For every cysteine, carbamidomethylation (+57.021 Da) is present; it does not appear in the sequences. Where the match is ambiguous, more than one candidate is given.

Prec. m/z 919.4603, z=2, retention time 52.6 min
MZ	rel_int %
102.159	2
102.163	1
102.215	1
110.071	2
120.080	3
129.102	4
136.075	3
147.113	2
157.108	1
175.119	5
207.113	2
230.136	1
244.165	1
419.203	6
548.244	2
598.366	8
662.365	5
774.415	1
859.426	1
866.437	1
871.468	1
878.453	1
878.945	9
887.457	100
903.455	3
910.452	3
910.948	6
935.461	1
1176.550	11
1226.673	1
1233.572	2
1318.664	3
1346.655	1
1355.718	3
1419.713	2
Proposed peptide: RFDEILEASDGIM[Oxidation]VAR - 99%
Mods: oxidation on M13 | Formula: C78H128N22O27S | Calculated monoisotopic mass: 1836.9040 Da | Mass error: +1.1 ppm | Intensity explained: 84% | Backbone bonds with an ion: 8 of 15 | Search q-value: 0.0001 | Protein: Pyruvate kinase PKM (PKM, P14618) | Residues: 279-294 | Neutral mass: 1836.906 Da
Matched peaks:
prec-CH4SO++: 887.457
b10+: 1176.550
y6-CH4SO+: 598.366
b3+: 419.203
prec-NH3++: 910.948
y6+: 662.365
y1+: 175.119
y13-CH4SO+: 1355.718
prec-H2O++: 910.452
Imm-F: 120.080
a12+: 1318.664
b7+: 903.455
b4+: 548.244
y13+: 1419.713
b11+: 1233.572
y12-CH4SO+: 1226.673
y9+: 935.461
b12+: 1346.655
b6+: 774.415
y1-H2O+: 157.108

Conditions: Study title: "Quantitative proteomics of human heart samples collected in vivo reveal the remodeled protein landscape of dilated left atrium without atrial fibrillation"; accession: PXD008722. Sample species: Homo sapiens. Experimental condition: material: right atrium biopsy; clinical group: mitral valve regurgitation; fraction: 4. Enzyme used for proteolysis: trypsin. Setup: Q Exactive, HCD.